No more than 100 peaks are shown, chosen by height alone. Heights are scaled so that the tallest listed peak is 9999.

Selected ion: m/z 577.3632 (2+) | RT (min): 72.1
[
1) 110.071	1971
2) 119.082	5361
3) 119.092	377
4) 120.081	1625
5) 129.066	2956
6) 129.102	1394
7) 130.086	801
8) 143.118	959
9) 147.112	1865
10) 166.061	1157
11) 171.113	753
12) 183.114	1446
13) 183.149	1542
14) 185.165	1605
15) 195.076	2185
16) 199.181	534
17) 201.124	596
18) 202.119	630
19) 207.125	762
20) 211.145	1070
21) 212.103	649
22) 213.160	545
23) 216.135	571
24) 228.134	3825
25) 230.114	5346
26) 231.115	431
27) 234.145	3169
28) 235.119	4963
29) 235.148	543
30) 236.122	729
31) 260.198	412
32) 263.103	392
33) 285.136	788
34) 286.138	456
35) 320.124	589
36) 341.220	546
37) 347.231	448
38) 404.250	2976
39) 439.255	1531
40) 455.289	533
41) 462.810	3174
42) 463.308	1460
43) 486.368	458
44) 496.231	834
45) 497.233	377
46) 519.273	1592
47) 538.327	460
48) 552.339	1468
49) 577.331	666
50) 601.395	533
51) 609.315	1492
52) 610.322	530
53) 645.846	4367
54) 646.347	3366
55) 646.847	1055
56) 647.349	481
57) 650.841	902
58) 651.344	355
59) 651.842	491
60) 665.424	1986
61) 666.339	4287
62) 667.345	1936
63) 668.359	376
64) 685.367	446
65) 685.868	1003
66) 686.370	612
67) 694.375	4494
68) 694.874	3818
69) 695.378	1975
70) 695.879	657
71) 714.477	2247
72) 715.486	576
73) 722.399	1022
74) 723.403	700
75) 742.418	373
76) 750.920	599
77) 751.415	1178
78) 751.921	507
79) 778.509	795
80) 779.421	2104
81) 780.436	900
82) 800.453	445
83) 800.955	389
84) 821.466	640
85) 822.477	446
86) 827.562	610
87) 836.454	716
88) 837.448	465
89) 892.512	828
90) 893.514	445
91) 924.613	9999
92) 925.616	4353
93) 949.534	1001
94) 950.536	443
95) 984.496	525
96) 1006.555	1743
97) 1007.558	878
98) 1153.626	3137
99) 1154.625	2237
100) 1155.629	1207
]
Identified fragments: y1 at 147.11 | y2 at 260.20 | y4 at 486.37 | y5 at 601.40 | y6 at 714.48 | y7 at 827.56 | y8 at 924.61 | y8 2+ at 462.81 | b2 at 230.11 | b6 at 668.36 | y1-H2O at 129.10 | y1-NH3 at 130.09 | b2-H2O at 212.10 | a2 at 202.12 | int(PIID) at 439.26 | int(IIDI) at 455.29 | int(PIIDI) at 552.34 | int(PIIDIL) at 665.42 | b2 13C at 231.12 | y8 2+ 13C at 463.31 | y6 13C at 715.49 | y8 13C at 925.62
Top hit: TQPIIDILLK, tentative / TQPILDILLK, tentative
The I/L forms fit the peaks equally well.
Looks chimeric with: GAVLPHFNLLFDGLSK/3 at m/z 576.66, with b2 at 129.07 | b3 at 228.13 | y2 at 234.15 | b4 at 341.22 | y3 at 347.23 | y4 at 404.25 | b7 at 722.40 | y8 at 892.51 | b9 at 949.53 | y9 at 1006.56 | y10 at 1153.63

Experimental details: The sample was taken from Scophthalmus maximus. Conditions of this sample: material: liver lipid droplets; time: 48 hours post-injection; treatment: PBS injection (control). Peptides were generated by digestion with trypsin. Data were collected with HCD fragmentation on Q Exactive HF.